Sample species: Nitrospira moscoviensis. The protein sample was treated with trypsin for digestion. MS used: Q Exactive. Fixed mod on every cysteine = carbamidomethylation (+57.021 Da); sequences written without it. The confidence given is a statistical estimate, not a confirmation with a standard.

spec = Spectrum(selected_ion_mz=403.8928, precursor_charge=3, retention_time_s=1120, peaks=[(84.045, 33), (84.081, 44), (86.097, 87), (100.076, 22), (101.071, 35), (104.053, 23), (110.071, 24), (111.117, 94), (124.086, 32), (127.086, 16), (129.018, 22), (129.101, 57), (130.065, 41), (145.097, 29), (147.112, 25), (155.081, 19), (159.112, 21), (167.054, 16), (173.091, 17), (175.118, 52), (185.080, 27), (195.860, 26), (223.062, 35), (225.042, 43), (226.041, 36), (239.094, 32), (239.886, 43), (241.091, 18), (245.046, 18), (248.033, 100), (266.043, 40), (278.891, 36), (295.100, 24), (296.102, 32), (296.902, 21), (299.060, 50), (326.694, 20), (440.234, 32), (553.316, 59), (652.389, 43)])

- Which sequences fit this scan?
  {"ATQASVVLQHR": 0.99}

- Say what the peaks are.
  175.118 -> y1; 440.234 -> y3; 553.316 -> y4; 652.389 -> y5; 326.694 -> y5(2+); 173.091 -> b2; 155.081 -> b2-H2O; 145.097 -> a2; 84.045 -> imm. Q-NH3; 86.097 -> imm. L/I; 101.071 -> imm. Q; 110.071 -> imm. H

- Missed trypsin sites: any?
  No missed cleavages.

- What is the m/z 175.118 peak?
  The m/z 175.118 peak is y1, meaning the last residue (R), charge 1+.

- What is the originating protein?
  histidine kinase (NITMOv2_0515, A0A0K2G7L0), residues 199 to 209.

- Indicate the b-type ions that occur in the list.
  b2.